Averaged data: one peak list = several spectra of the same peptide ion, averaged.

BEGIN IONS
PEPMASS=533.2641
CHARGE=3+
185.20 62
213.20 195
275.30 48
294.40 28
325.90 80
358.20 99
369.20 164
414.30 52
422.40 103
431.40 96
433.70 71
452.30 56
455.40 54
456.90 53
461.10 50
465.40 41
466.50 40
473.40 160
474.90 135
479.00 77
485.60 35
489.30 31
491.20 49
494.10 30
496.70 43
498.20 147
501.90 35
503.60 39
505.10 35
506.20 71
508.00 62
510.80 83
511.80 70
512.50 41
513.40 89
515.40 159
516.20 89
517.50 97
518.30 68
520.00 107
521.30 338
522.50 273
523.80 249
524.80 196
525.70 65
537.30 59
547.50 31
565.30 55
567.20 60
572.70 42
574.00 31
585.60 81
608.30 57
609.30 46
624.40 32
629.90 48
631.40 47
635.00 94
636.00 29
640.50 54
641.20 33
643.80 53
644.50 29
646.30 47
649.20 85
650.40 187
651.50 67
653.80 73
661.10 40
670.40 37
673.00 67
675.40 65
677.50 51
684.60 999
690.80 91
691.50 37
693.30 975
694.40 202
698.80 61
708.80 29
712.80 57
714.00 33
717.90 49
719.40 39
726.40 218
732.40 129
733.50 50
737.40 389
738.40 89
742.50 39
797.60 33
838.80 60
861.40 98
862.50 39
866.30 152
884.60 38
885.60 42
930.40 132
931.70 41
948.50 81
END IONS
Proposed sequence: VIVADSFESLDM[Oxidation]GAK
Posterior probability: 0.99
Modified residues: oxidation on M12
Source protein: Fatty acid synthase subunit beta (fas1, Q9UUG0)
Position in protein: 520-534
Assigned peaks:
275.30,y3 +GAK
537.30,y5 +DM[Oxidation]
650.40,y6 +L
737.40,y7 +S
369.20,y7++
866.30,y8 +E
693.30,y13++
213.20,b2 +VI
732.40,b7
861.40,b8 +E
431.40,b8++
948.50,b9 +S
474.90,b9++
690.80,b13++
726.40,b14++ +A
635.00,y12-H2O++
684.60,y13-H2O++
185.20,a2
422.40,y4 or b8-H2O++
498.20,b5 or y9-H2O++
651.50,y6 iso1
733.50,b7 iso1
738.40,y7 iso1
862.50,b8 iso1

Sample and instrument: The sample was sourced from Schizosaccharomyces pombe. Spectra were acquired by CID fragmentation. Fragment m/z values are accurate only to about 0.5.